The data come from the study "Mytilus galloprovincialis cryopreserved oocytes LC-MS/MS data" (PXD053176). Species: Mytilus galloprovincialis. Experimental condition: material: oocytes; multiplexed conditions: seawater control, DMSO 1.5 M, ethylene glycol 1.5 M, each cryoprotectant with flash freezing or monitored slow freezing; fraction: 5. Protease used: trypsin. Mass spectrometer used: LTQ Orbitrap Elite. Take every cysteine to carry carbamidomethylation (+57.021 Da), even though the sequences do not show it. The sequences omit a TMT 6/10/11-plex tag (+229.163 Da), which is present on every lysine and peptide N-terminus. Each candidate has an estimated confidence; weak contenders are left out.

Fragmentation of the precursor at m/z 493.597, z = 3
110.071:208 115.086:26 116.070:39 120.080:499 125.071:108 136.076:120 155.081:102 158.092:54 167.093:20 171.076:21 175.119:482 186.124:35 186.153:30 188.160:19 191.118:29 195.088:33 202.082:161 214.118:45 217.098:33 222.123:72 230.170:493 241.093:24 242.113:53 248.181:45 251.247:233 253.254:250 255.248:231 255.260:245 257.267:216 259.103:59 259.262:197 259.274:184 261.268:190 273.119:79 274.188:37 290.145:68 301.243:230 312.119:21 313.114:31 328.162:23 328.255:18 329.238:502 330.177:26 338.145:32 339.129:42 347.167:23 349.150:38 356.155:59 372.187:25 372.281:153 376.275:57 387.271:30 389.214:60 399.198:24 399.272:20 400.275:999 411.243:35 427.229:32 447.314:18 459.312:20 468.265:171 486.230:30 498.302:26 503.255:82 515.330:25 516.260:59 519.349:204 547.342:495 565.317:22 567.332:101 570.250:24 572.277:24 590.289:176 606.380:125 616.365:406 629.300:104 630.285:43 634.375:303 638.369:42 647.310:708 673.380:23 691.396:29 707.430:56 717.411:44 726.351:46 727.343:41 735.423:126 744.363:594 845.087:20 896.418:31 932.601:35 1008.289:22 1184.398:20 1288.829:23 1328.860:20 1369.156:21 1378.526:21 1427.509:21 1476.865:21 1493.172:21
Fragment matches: imm(F) at 120.080, int(PG) at 155.081, y1-NH3 at 158.092, y1 at 175.119, int(NV-CO) at 186.124, int(SN) at 202.082, int(NV) at 214.118, whole tag at 230.170, int(GSN-H2O) at 241.093, int(PGS) at 242.113, int(GSN) at 259.103, y2-NH3 at 273.119, y2 at 290.145, a1 at 301.243, b1 at 329.238, int(PGSN) at 356.155, y3-NH3 at 372.187, a2 at 372.281, y3 at 389.214, b2 at 400.275, y4-NH3 at 486.230, y4 at 503.255, a3 at 519.349, b3 at 547.342, int(PGSNVD) at 570.250, y5-H2O at 572.277, y5 at 590.289, a4 at 606.380, b4-H2O at 616.365, y6-H2O at 629.300, y6-NH3 at 630.285, b4 at 634.375, y6 at 647.310, a5 at 707.430, b5-H2O at 717.411, y7-H2O at 726.351, y7-NH3 at 727.343, b5 at 735.423, y7 at 744.363
Proposed sequence: VAFSTPGSNVDR
P(correct): 99%
Modified residues: only the fixed ones
Molecular formula: C61[13C]4H104N17[15N]O21
Calculated monoisotopic mass: 1477.7728 Da
Bonds covered: 11 of 11
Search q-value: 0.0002
Organism: Mytilus galloprovincialis
Precursor neutral mass: 1477.769 Da
Order not shown by the fragments: none